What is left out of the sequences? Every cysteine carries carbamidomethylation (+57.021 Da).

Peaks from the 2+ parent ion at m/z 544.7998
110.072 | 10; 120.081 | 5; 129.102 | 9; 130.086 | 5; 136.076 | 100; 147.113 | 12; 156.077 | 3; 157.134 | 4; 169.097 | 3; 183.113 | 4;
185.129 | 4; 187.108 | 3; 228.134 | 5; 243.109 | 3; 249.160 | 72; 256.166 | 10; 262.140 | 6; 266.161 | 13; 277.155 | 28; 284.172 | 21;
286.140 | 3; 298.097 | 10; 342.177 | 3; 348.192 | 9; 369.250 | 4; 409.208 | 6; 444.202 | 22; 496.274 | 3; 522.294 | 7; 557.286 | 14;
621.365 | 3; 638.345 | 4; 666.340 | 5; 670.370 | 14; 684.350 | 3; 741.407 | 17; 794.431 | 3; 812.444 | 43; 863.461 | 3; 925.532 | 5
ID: YLAALLCHK (prob. 0.99)
Mods: only the fixed ones; Calculated mass: 1087.5848 Da; Precursor error: +0.2 ppm; Share of listed intensity explained: 85%
Fragment matches:
110.072: immonium H
129.102: y(1)-H2O
130.086: y(1)-NH3
136.076: immonium Y
147.113: y(1)
157.134: internal-LA-CO
185.129: internal-LA
249.160: a(2)
256.166: internal-LAA
266.161: y(2)-H2O
277.155: b(2)
284.172: y(2)
298.097: internal-CH
348.192: b(3)
369.250: internal-LAAL
444.202: y(3)
557.286: y(4)
670.370: y(5)
741.407: y(6)
812.444: y(7)
925.532: y(8)

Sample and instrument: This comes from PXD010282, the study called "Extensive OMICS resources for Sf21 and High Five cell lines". Species in the dataset: Spodoptera frugiperda and Trichoplusia ni. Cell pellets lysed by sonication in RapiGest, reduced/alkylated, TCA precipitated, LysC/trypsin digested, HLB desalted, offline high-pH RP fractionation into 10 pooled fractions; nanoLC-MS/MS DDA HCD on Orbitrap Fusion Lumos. The sample: strain: Sf21; material: cells; extract: tryptic peptides, high pH reversed-phase prefractionated; method: MaxQuant Andromeda peak list, HCD FTMS. Digestion of the proteins employed trypsin. Note that fragments of known charge are reported as if singly charged.